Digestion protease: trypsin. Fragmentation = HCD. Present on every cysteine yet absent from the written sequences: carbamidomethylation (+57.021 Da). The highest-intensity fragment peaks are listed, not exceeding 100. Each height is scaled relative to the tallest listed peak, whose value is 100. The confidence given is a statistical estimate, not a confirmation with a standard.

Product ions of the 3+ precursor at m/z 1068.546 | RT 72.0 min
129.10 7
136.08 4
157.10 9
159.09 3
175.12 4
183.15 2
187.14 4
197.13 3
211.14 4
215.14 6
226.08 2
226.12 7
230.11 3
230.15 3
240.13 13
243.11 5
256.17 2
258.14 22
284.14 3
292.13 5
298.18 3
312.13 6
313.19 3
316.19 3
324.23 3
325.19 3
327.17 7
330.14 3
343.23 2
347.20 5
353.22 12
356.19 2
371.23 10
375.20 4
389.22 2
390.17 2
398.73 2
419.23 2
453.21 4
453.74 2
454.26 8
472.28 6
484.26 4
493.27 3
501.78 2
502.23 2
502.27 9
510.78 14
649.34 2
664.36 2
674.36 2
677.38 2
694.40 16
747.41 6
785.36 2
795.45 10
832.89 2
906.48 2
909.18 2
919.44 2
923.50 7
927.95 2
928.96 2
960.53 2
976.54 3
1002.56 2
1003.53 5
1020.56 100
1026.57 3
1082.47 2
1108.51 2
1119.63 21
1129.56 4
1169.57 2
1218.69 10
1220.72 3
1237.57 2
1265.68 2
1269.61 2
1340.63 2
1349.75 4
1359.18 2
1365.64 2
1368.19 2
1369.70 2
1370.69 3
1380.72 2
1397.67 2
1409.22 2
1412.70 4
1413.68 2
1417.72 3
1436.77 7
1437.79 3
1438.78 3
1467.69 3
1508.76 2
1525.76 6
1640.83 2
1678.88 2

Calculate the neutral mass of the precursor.
Neutral mass: 3202.616 Da; formula: (m/z − 1.00728) × 3.

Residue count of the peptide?
The peptide is 27 residues long.

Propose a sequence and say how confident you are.
[+43.0058]-LTITQFMNHPWINQSMVVPQTPLHTAR, confident, 99%

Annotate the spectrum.
175.12	y1
347.20	y3
484.26	y4
694.40	y6
795.45	y7
923.50	y8
1020.56	y9
510.78	y9(2+)
1119.63	y10
1218.69	y11
1436.77	y13
157.10	b1
258.14	b2
371.23	b3
472.28	b4
747.41	b6
1525.76	b12
927.95	b15(2+)
677.38	y6-NH3
389.22	y7-H2O(2+)
906.48	y8-NH3
453.74	y8-NH3(2+)
1002.56	y9-H2O
1003.53	y9-NH3
501.78	y9-H2O(2+)
502.27	y9-NH3(2+)
240.13	b2-H2O
353.22	b3-H2O
454.26	b4-H2O
919.44	b15-NH3(2+)
129.10	a1
230.15	a2
343.23	a3
183.15	internal PL-CO
187.14	internal TI-CO
197.13	internal VP
211.14	internal PL
215.14	internal TI
226.12	internal PQ
230.11	internal TQ
243.11	internal NQ
284.14	internal PW
298.18	internal TIT-H2O
312.13	internal NQS-H2O
316.19	internal TIT
325.19	internal VPQ
327.17	internal PQT
330.14	internal NQS
356.19	internal INQ
674.36	internal PQTPLH
159.09	imm(W)

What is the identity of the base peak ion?
The peak at m/z 1020.56 is y9: the last 9 residues (PQTPLHTAR), charge 1+.

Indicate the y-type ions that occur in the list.
y1, y3, y4, y6, y7, y8, y9, y10, y11 and y13.